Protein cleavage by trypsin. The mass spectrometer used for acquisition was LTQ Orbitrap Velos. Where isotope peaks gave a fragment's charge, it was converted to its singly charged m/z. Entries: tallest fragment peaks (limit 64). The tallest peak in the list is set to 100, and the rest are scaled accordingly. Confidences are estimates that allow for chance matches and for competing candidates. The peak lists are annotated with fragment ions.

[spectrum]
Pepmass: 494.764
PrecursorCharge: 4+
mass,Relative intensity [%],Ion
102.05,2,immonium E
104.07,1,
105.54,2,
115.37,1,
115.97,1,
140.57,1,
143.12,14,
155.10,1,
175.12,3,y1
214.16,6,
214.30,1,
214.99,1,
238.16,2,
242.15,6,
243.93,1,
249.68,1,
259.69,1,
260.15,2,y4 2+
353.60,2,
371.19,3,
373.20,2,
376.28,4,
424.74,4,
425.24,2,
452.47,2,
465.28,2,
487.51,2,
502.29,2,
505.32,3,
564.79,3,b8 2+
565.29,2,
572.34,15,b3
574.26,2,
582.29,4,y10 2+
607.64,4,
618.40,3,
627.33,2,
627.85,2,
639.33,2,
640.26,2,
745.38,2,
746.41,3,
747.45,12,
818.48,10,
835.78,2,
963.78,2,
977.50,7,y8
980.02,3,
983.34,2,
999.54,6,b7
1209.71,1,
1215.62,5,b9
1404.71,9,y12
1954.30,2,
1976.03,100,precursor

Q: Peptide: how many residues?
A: Number of residues: 15.

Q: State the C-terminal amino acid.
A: R = arginine.

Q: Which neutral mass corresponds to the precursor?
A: With 1.00728 as the proton mass, (m/z − 1.00728) × 4 = 1975.027 Da.

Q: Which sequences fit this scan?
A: (+229.16)-RADQLADESLESTRR [very high]

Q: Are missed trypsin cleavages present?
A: Uncut after R1 and R14; total 2.

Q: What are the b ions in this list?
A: b3, b7, b8 and b9.

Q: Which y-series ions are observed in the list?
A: y1, y4, y8, y10 and y12.